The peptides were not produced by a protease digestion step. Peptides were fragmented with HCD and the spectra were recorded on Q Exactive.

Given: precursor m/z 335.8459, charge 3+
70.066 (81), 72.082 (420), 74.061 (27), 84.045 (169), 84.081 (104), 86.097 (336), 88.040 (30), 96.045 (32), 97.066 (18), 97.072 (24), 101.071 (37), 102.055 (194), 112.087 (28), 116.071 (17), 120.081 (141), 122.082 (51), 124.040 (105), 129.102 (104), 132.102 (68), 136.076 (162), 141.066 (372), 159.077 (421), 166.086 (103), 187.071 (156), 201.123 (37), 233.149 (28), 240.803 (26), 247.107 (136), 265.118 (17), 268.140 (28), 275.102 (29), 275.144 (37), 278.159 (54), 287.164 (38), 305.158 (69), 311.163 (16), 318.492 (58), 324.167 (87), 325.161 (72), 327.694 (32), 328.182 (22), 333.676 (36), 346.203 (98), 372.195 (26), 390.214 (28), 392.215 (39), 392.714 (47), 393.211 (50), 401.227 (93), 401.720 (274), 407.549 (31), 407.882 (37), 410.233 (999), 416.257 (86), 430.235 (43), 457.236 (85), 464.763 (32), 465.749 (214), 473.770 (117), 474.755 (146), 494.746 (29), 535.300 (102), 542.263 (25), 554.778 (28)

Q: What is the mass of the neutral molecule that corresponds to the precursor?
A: Multiplying (m/z − 1.00728) by 3 gives a neutral mass of 1004.516 Da.

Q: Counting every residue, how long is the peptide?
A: 9 residues long.

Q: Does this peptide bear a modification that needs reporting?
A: Negative.

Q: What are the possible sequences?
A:
- GEQRGGRVF 0.99

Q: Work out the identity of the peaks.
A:
immonium V 72.082
immonium E-H2O 84.045
immonium Q 101.071
immonium E 102.055
immonium R-NH3 112.087
immonium F 120.081
a2 159.077
y1 166.086
b2 187.071
y6++ 346.203
y7-NH3++ 401.720
y7++ 410.233
y8-H2O++ 465.749
y8++ 474.755
y5 535.300